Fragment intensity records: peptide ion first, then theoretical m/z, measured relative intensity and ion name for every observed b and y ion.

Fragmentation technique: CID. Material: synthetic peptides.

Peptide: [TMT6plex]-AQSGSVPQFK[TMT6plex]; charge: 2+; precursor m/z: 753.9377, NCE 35
660.351 -> 100.00 b5
523.344 -> 62.99 y2
759.420 -> 47.00 b6
376.276 -> 31.01 y1
1078.609 -> 26.00 y8
991.577 -> 22.00 y7
429.266 -> 21.00 b2
847.524 -> 17.00 y5
573.319 -> 16.00 b4
984.531 -> 16.00 b8
301.207 -> 15.00 b1
516.298 -> 13.00 b3
1206.668 -> 13.00 y9
651.403 -> 12.00 y3
748.456 -> 12.00 y4
1131.600 -> 12.00 b9
934.556 -> 10.00 y6
856.473 -> 2.00 b7
603.838 -> 1.00 y9(2+)

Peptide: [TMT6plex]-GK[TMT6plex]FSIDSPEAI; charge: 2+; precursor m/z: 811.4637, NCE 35
553.834 -> 100.00 b6(2+)
745.916 -> 77.98 b10(2+)
710.398 -> 42.99 b9(2+)
597.350 -> 23.00 b7(2+)
1106.661 -> 21.00 b6
1193.693 -> 12.00 b7
516.266 -> 6.00 y5
429.234 -> 5.00 y4
496.321 -> 5.00 b5(2+)
645.877 -> 5.00 b8(2+)
991.634 -> 3.00 b5
644.450 -> 2.00 b2
791.518 -> 2.00 b3
878.550 -> 2.00 b4
631.293 -> 1.00 y6

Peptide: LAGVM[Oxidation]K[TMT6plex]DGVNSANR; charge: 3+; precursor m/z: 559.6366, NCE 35
668.846 -> 100.00 y10(2+)
746.891 -> 86.13 y12(2+)
595.328 -> 38.89 y9(2+)
717.364 -> 30.57 y7
480.773 -> 22.22 b7(2+)
660.342 -> 22.22 y6
718.380 -> 22.22 y11(2+)
782.409 -> 19.45 y13(2+)
832.391 -> 16.66 y8
447.231 -> 13.89 y4
509.284 -> 13.89 b8(2+)
659.355 -> 13.89 b11(2+)
423.259 -> 11.11 b6(2+)
488.254 -> 11.11 b5
751.895 -> 11.11 b13(2+)
341.218 -> 8.33 b4
360.199 -> 8.33 y3
175.119 -> 5.55 y1
185.128 -> 5.55 b2
242.150 -> 5.55 b3
615.839 -> 5.55 b10(2+)
289.162 -> 2.78 y2
330.675 -> 2.78 y6(2+)
416.699 -> 2.78 y8(2+)
694.874 -> 2.78 b12(2+)

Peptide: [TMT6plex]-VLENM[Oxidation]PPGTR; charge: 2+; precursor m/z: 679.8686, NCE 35
571.365 -> 100.00 b3
329.239 -> 75.98 b1
527.294 -> 75.98 y5
832.444 -> 75.00 b5
1030.499 -> 68.02 y9
788.372 -> 60.01 y7
442.323 -> 37.99 b2
917.415 -> 33.01 y8
685.408 -> 29.00 b4
1184.618 -> 12.00 b9
430.241 -> 10.00 y4
929.496 -> 5.00 b6
333.188 -> 4.00 y3
674.329 -> 4.00 y6
1083.571 -> 4.00 b8
276.167 -> 2.00 y2
394.690 -> 2.00 y7(2+)
459.211 -> 2.00 y8(2+)

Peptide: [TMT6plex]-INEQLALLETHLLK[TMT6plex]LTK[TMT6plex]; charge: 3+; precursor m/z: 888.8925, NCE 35
1253.730 -> 100.00 b9
1094.677 -> 68.75 b15(2+)
802.964 -> 67.48 b12(2+)
1060.749 -> 60.01 y5
827.482 -> 52.49 b5
1161.712 -> 52.49 y16(2+)
376.276 -> 42.50 y1
859.506 -> 42.50 b13(2+)
1038.135 -> 41.26 b14(2+)
919.598 -> 35.01 y12(2+)
947.665 -> 32.50 y4
586.340 -> 30.00 b3
477.323 -> 28.76 y2
587.420 -> 28.76 y6(2+)
706.474 -> 28.76 y8(2+)
1011.604 -> 28.76 b7
590.407 -> 26.25 y3
1354.778 -> 26.25 b10
1173.833 -> 25.00 y6
976.140 -> 23.75 y13(2+)
1145.201 -> 23.75 b16(2+)
1040.169 -> 21.25 y14(2+)
714.398 -> 20.00 b4
770.995 -> 20.00 y9(2+)
898.520 -> 20.00 b6
530.878 -> 18.75 y5(2+)
655.950 -> 18.75 y7(2+)
746.422 -> 18.75 b11(2+)
1104.690 -> 17.50 y15(2+)
1310.892 -> 17.50 y7
1124.688 -> 15.00 b8
343.254 -> 13.75 b1
474.336 -> 11.25 y4(2+)
1604.921 -> 10.00 b12
1491.837 -> 8.75 b11
457.297 -> 7.50 b2
1540.983 -> 5.00 y9
1411.940 -> 3.75 y8
1718.005 -> 3.75 b13
1838.188 -> 1.25 y12

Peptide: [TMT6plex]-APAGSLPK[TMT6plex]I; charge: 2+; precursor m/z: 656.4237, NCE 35
1011.640 -> 100.00 y8
586.413 -> 62.01 y3
301.207 -> 42.99 b1
726.435 -> 22.00 b6
590.876 -> 18.01 b8(2+)
843.550 -> 12.00 y6
506.324 -> 11.00 y8(2+)
613.351 -> 10.00 b5
699.497 -> 9.00 y4
469.297 -> 5.00 b3
786.529 -> 5.00 y5
398.260 -> 4.00 b2
914.587 -> 4.00 y7
526.319 -> 3.00 b4
489.360 -> 2.00 y2

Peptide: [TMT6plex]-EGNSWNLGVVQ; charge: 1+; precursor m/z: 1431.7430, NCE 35
1285.674 -> 100.00 b10
1186.605 -> 91.99 b9
1087.537 -> 43.99 b8
1030.516 -> 40.99 b7
917.431 -> 37.99 b6
803.389 -> 11.00 b5
617.309 -> 6.00 b4
530.277 -> 3.00 b3
1073.537 -> 1.00 y10

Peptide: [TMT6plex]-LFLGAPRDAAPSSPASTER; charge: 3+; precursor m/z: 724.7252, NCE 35
915.461 -> 100.00 y18(2+)
550.327 -> 71.00 b8(2+)
999.528 -> 70.02 b18(2+)
931.448 -> 47.00 y9
756.922 -> 45.00 b13(2+)
660.331 -> 42.99 y6
785.384 -> 40.99 y16(2+)
713.406 -> 39.99 b12(2+)
731.465 -> 36.01 b5
501.746 -> 31.01 y10(2+)
841.926 -> 29.00 y17(2+)
840.967 -> 25.00 b15(2+)
490.323 -> 22.00 b2
1073.522 -> 22.00 y11
603.407 -> 21.00 b3
621.364 -> 21.00 b10(2+)
343.254 -> 18.99 b1
492.241 -> 18.01 y4
884.483 -> 18.01 b16(2+)
585.845 -> 15.00 b9(2+)
834.395 -> 14.00 y8
1002.485 -> 13.00 y10
935.007 -> 12.00 b17(2+)
1188.549 -> 12.00 y12
747.363 -> 11.00 y7
563.278 -> 8.00 y5
1170.683 -> 8.00 b9
669.890 -> 7.00 b11(2+)
466.228 -> 6.00 y9(2+)
672.829 -> 6.00 y13(2+)
805.449 -> 6.00 b14(2+)
1241.720 -> 6.00 b10
984.619 -> 5.00 b7
537.265 -> 3.00 y11(2+)
594.778 -> 3.00 y12(2+)
828.518 -> 3.00 b6
304.162 -> 2.00 y2
374.185 -> 2.00 y7(2+)
405.209 -> 2.00 y3
1099.646 -> 2.00 b8
1425.805 -> 2.00 b12

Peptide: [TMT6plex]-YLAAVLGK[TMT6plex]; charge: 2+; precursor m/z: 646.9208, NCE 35
577.355 -> 100.00 b3
546.381 -> 85.01 y3
433.297 -> 79.98 y2
747.460 -> 74.02 b5
787.524 -> 71.00 y6
716.487 -> 60.99 y5
506.318 -> 58.01 b2
393.234 -> 54.00 b1
900.608 -> 50.00 y7
860.544 -> 49.00 b6
376.276 -> 17.00 y1
394.266 -> 10.00 y6(2+)
917.566 -> 9.00 b7
648.392 -> 6.00 b4